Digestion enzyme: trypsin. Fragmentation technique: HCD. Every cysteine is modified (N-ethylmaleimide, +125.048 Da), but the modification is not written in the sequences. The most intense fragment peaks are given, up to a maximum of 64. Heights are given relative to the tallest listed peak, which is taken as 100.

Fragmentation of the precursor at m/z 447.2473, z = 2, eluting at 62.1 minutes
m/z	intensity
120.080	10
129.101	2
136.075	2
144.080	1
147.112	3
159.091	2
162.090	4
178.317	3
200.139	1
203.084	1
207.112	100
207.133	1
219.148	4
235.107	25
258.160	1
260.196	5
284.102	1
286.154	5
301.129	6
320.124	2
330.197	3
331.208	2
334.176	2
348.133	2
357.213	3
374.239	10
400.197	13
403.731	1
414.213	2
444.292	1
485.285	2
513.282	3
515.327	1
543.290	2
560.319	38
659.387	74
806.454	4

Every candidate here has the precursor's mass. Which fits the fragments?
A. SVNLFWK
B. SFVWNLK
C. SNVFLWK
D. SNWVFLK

Best fit: B
Ion types: b and y; matched: 3 for A, 10 for B, 3 for C and 4 for D.

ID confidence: confident, 99%
Fragment ions: 207.112 (a2), 659.387 (y5), 560.319 (y4), 235.107 (b2), 400.197 (VWN internal), 374.239 (y3), 120.080 (imm. F), 301.129 (WN internal), 260.196 (y2), 286.154 (VW internal), 806.454 (y6), 330.197 (y5++), 513.282 (VWNL internal), 147.112 (y1), 357.213 (y3-NH3), 543.290 (y4-NH3), 159.091 (imm. W), 129.101 (y1-H2O), 334.176 (b3), 414.213 (WNL internal), 403.731 (y6++), 258.160 (VW-CO internal)